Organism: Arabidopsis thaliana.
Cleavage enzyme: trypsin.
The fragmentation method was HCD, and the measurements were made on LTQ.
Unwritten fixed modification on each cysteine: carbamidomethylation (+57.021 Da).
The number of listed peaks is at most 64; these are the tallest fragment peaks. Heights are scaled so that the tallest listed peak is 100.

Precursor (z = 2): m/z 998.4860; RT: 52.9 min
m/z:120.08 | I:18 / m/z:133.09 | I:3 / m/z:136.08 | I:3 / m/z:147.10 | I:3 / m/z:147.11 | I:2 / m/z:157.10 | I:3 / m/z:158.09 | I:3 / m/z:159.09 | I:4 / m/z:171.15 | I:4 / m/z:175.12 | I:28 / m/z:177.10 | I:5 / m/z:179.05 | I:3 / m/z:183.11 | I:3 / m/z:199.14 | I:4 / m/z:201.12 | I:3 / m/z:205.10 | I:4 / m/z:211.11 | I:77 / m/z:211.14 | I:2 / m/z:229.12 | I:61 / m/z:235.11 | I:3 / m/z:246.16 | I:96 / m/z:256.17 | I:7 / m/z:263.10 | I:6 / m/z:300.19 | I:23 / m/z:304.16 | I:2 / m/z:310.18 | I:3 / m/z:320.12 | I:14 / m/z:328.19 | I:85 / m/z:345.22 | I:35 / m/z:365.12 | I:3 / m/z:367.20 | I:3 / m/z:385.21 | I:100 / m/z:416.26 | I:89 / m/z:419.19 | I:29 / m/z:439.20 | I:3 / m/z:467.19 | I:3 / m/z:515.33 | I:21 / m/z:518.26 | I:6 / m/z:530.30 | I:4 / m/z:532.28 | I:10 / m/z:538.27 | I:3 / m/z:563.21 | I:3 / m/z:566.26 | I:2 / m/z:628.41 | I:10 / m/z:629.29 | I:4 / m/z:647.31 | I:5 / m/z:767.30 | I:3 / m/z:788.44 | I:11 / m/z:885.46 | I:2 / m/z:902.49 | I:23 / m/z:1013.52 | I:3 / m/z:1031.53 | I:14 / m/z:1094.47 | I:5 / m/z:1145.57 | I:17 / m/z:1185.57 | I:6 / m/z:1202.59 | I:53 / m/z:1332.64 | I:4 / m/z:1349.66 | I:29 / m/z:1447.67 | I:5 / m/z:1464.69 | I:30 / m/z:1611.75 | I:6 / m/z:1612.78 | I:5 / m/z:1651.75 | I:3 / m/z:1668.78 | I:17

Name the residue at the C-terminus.
The residue is arginine (R).

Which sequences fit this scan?
(ac)-SVVGFDFGNENCLVAVAR
Est. probability: 99%

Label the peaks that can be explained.
120.08 is immonium F | 157.10 is internal-VG | 158.09 is y1-NH3 | 171.15 is internal-VV-CO | 175.12 is y1 | 177.10 is internal-GF-CO | 199.14 is internal-VV | 201.12 is a2 | 205.10 is internal-GF | 211.11 is b2-H2O | 229.12 is b2 | 235.11 is internal-FD-CO | 246.16 is y2 | 256.17 is internal-VVG | 263.10 is internal-FD | 300.19 is a3 | 304.16 is internal-VGF | 310.18 is b3-H2O | 320.12 is internal-GFD | 328.19 is b3 | 345.22 is y3 | 367.20 is b4-H2O | 385.21 is b4 | 416.26 is y4 | 419.19 is internal-VGFD | 467.19 is internal-GFDF | 515.33 is y5 | 532.28 is b5 | 628.41 is y6 | 629.29 is b6-H2O | 647.31 is b6 | 788.44 is y7 | 885.46 is y8-NH3 | 902.49 is y8 | 1013.52 is y9-H2O | 1031.53 is y9 | 1094.47 is b10 | 1145.57 is y10 | 1185.57 is y11-NH3 | 1202.59 is y11 | 1332.64 is y12-NH3 | 1349.66 is y12 | 1447.67 is y13-NH3 | 1464.69 is y13 | 1611.75 is y14 | 1651.75 is b15 | 1668.78 is y15

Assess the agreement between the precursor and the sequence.
Since the calculated m/z is 998.4833, the error works out to +2.7 ppm.

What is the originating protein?
Heat shock 70 kDa protein 14 (HSP70-14, Q9S7C0), residues 2 to 19; it is shared, with other genes numbering 8.

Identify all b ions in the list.
b2, b3, b4, b5, b6, b10 and b15.

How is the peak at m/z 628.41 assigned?
You are looking at y6 at m/z 628.41, which corresponds to the last 6 residues (LVAVAR), charge 1+.